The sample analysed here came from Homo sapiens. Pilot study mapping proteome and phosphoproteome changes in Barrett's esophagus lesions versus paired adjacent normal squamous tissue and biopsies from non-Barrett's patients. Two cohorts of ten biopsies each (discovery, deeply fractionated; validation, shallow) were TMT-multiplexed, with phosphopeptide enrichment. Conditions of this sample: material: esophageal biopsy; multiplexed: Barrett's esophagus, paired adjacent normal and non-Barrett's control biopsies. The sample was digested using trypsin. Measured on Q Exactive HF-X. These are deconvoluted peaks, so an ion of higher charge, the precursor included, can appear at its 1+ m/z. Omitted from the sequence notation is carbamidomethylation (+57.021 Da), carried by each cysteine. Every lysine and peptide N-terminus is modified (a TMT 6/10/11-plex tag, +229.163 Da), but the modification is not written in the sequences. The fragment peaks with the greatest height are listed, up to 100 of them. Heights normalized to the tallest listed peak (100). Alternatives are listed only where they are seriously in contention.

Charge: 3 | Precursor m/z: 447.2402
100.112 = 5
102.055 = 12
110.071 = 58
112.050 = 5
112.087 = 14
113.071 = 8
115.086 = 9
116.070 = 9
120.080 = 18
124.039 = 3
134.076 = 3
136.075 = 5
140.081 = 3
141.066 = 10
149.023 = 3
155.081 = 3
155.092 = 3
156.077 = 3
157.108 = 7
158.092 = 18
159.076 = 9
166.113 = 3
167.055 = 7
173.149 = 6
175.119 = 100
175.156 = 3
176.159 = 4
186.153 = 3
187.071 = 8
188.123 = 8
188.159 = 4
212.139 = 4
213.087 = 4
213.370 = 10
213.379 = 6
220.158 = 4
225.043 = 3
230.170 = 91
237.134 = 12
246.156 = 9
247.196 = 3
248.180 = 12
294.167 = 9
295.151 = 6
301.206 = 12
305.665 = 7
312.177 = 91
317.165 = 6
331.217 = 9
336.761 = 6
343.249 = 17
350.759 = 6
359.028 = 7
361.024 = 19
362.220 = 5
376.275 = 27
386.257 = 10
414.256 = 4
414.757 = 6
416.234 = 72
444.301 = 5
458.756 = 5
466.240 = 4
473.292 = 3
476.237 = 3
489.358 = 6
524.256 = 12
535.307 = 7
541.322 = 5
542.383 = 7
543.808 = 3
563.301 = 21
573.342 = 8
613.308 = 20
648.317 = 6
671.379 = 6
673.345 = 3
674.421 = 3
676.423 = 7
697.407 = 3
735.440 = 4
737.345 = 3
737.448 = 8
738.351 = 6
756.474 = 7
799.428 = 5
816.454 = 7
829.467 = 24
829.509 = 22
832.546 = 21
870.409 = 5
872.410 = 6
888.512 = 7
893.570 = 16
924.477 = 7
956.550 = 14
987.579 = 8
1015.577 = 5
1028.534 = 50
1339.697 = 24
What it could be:
#1 ADFPRPDHR (prob. 98%)
Modified residues: only the fixed ones
Calculated monoisotopic mass: 1338.6996 Da
Bond coverage: 6 of 8
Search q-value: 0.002
Protein match: Scaffold attachment factor B2 (SAFB2, Q14151)
Residues: 756-764
Taxon: Homo sapiens
Residues whose order the peaks leave open: P4-R5, P6-D7
Annotated peaks: {"175.119": "y1", "312.177": "y2", "524.256": "y4", "924.477": "y7", "301.206": "b1", "416.234": "b2", "563.301": "b3", "816.454": "b5", "1028.534": "b7", "157.108": "y1-H2O", "158.092": "y1-NH3", "294.167": "y2-H2O", "295.151": "y2-NH3", "799.428": "b5-NH3", "535.307": "a3", "1339.697": "p", "466.240": "int(PRPD)", "110.071": "immonium H", "112.087": "immonium R-NH3", "120.080": "immonium F", "230.170": "intact tag"}